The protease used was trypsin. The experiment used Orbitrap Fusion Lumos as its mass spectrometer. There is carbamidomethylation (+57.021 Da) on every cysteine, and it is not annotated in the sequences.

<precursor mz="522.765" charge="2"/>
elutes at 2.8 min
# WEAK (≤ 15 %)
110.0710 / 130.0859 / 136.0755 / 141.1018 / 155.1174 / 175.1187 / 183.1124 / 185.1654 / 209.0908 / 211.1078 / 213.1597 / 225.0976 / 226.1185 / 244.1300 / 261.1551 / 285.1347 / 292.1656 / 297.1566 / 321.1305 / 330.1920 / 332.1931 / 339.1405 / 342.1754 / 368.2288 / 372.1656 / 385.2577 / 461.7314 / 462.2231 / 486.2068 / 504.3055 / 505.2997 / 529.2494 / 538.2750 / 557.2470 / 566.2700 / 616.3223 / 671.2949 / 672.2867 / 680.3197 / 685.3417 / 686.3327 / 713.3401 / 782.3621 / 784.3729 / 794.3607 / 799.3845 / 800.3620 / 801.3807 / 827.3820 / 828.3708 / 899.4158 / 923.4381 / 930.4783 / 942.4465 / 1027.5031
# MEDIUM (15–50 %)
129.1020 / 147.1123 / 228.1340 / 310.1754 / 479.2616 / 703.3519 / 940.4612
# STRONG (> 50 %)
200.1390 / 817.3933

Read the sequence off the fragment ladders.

At charge 2+, a precursor m/z of 522.765 gives a neutral mass of 1043.515 Da.

The y series goes from the C-terminus, and its starting value is water plus a proton (19.018):
y1 147.1123: +128.0945 = K
y2 261.1551: +114.0428 = N
y3 332.1931: +71.0380 = A
y4 479.2616: +147.0685 = F
y5 616.3223: +137.0607 = H
y6 703.3519: +87.0296 = S
y7 817.3933: +114.0414 = N
y8 930.4783: +113.0850 = L/I
Remainder from the last y ion to MH+: 114.04 = N

b ions, from the N-terminus, starting at a proton (1.007):
b2 228.1340: +227.1267 = maybe A + R, or L/I + N, or Q + V; order not shown
b3 342.1754: +114.0414 = N
b5 566.2700: +224.0946 = maybe H + S; order not shown
b6 713.3401: +147.0701 = F
b7 784.3729: +71.0328 = A
Step from the last b ion to MH+ less water: 242.14 = maybe E + L/I, or K + N; order not shown

The matched sequence, NINSHFANK, has a theoretical mass of 1043.515 Da. The steps do not tell L from I, so the letters chosen there are not shown by the ladders.

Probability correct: 99%
Labelled peaks: {"110.0710": "H immonium", "129.1020": "y1-H2O", "130.0859": "y1-NH3", "147.1123": "y1", "200.1390": "a2", "211.1078": "b2-NH3", "225.0976": "int(SH)", "228.1340": "b2", "244.1300": "y2-NH3", "261.1551": "y2", "285.1347": "int(HF)", "321.1305": "int(NSH-H2O)", "332.1931": "y3", "339.1405": "int(NSH)", "342.1754": "b3", "372.1656": "int(SHF)", "479.2616": "y4", "486.2068": "int(NSHF)", "538.2750": "a5", "566.2700": "b5", "616.3223": "y5", "685.3417": "y6-H2O", "686.3327": "y6-NH3", "703.3519": "y6", "713.3401": "b6", "784.3729": "b7", "799.3845": "y7-H2O", "800.3620": "y7-NH3", "817.3933": "y7", "930.4783": "y8"}